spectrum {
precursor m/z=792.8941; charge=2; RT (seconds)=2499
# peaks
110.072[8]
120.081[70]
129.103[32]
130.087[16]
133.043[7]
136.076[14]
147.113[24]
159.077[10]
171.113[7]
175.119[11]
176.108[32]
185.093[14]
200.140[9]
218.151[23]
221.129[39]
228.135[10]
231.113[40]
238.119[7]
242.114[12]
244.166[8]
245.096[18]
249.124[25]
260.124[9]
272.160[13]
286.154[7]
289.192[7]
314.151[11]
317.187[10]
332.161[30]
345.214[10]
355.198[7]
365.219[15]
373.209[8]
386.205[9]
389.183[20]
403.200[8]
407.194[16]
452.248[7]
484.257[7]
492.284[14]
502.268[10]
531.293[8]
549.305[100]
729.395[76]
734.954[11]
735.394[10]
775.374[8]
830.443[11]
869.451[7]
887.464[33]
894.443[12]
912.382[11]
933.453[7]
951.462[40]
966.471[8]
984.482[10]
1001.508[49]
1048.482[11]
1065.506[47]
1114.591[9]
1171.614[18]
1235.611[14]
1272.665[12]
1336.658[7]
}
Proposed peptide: FTTGLNGTPM(+15.99)PSFAK (98%)
Mods: oxidation on M10
Explained intensity: 81%
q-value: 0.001
Precursor neutral mass: 1583.774 Da
Order not shown by the fragments: F1-T2, T8-M10
What each peak is:
120.081 → F immonium
129.103 → y(1)-H2O
130.087 → y(1)-NH3
147.113 → y(1)
159.077 → internal-TG
171.113 → internal-GL
185.093 → internal-PS
200.140 → y(2)-H2O
218.151 → y(2)
221.129 → a(2)
228.135 → internal-LN
231.113 → b(2)-H2O
242.114 → internal-TTG-H2O
245.096 → internal-PM(+15.99)
249.124 → b(2)
260.124 → internal-TTG
272.160 → internal-TGL
332.161 → b(3)-H2O
365.219 → y(3)
373.209 → internal-TTGL
386.205 → internal-TGLN
389.183 → b(4)-H2O
403.200 → internal-PSFA
407.194 → b(4)
452.248 → y(4)
502.268 → b(5)-H2O
531.293 → y(5)-H2O
549.305 → y(5)
729.395 → y(7)-CH4SO
830.443 → y(8)-CH4SO
887.464 → y(9)-CH4SO
894.443 → y(8)
933.453 → y(9)-H2O
951.462 → y(9)
1001.508 → y(10)-CH4SO
1048.482 → y(10)-NH3
1065.506 → y(10)
1114.591 → y(11)-CH4SO
1171.614 → y(12)-CH4SO
1235.611 → y(12)
1272.665 → y(13)-CH4SO
1336.658 → y(13)

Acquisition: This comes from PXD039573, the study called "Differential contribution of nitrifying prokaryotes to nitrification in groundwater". Sample conditions: material: groundwater filter biomass (0.2 µm); setting: karstic carbonate rock aquifer groundwater; extract: phenol-chloroform protein extract, in-gel tryptic digest. The enzyme used for digestion was trypsin. The instrument in this experiment was Q Exactive HF; ions were fragmented by HCD.